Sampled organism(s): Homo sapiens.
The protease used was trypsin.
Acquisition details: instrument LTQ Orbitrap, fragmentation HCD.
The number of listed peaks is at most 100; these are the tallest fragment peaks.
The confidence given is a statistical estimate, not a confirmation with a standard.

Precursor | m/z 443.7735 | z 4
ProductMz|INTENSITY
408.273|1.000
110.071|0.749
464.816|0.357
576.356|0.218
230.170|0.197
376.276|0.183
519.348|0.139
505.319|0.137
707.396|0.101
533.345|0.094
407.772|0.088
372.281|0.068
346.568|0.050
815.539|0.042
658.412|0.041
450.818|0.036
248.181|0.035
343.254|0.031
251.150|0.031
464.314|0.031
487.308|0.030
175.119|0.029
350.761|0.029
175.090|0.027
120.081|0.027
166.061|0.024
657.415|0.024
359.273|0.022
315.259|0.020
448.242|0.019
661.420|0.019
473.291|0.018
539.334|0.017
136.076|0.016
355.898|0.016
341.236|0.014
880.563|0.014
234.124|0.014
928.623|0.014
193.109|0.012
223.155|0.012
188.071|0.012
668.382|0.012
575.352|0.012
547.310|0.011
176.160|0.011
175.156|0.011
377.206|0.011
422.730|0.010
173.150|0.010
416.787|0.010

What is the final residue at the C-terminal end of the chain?
That is lysine (K).

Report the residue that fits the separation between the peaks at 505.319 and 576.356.
gap=71.037; residue=alanine (A); residue mass=71.037

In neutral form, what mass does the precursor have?
In daltons, 1771.065, from (m/z − 1.00728) × 4.

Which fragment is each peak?
376.276 (y1); 505.319 (y2); 576.356 (y3); 707.396 (y4); 422.730 (y5^2); 343.254 (b1); 350.761 (b2^2); 815.539 (b3); 408.273 (b3^2); 928.623 (b4); 464.816 (b4^2); 533.345 (b5^2); 355.898 (b5^3); 487.308 (y2-18); 315.259 (a1); 223.155 (LH-28 internal); 251.150 (LH internal); 473.291 (K[TMT6plex]D internal); 110.071 (immonium H); 230.170 (tag ion)

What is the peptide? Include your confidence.
[TMT6plex]-IK[TMT6plex]DLHMAEK[TMT6plex]
Certainty: 99%

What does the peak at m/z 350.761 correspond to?
The peak at m/z 350.761 comes from b2^2, that is, the first 2 residues (IK), charge 2+.